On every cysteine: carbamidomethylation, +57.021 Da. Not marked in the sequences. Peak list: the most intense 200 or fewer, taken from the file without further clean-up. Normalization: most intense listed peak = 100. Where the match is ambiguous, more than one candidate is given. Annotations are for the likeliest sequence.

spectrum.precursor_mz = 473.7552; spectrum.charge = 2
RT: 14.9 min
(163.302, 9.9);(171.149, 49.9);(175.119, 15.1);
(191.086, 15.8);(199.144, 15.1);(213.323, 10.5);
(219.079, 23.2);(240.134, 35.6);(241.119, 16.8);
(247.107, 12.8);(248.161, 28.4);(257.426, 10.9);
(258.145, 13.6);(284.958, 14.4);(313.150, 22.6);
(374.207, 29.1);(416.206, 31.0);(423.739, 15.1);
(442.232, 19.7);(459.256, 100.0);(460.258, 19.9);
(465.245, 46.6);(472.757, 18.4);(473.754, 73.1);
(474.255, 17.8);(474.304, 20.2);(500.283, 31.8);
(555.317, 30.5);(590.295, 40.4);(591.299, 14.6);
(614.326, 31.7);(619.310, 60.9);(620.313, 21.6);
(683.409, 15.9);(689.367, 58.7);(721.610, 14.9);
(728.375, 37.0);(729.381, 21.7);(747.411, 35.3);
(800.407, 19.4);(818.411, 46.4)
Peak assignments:
240.134 → b2-H2O
241.119 → b2-NH3
248.161 → y2
258.145 → b2
313.150 → int PNT
442.232 → y4-NH3
459.256 → y4
460.258 → y4 isotope
465.245 → parent-NH3++
473.754 → parent++
474.255 → parent++ isotope
590.295 → y5
591.299 → y5 isotope
689.367 → y6
800.407 → b7
818.411 → y7
Candidate: KEVMPNTK
Confidence: secure
Formula: C40H71N11O13S | Intensity explained: 49% | Backbone bonds with an ion: 6 of 7 | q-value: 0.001 | Protein match: Pyruvate carboxylase c-terminal domain (pycA, O67484) | Position in protein: 93-100 | Measured neutral mass: 945.496 Da | Specificity: one end was not made by the enzyme | Stretches of unproven order: P5-N6

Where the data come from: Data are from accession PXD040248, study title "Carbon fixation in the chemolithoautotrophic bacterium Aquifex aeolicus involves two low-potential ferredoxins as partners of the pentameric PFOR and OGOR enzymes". The origin of the sample is Aquifex aeolicus. Experimental condition: strain: VF5; material: cells; medium: SME mineral medium with thiosulfate under H2/CO2; time: late exponential phase; extract: total protein extract (5% SDS), S-Trap digestion. Enzyme: trypsin. The fragmentation method was HCD, and the measurements were made on Q Exactive.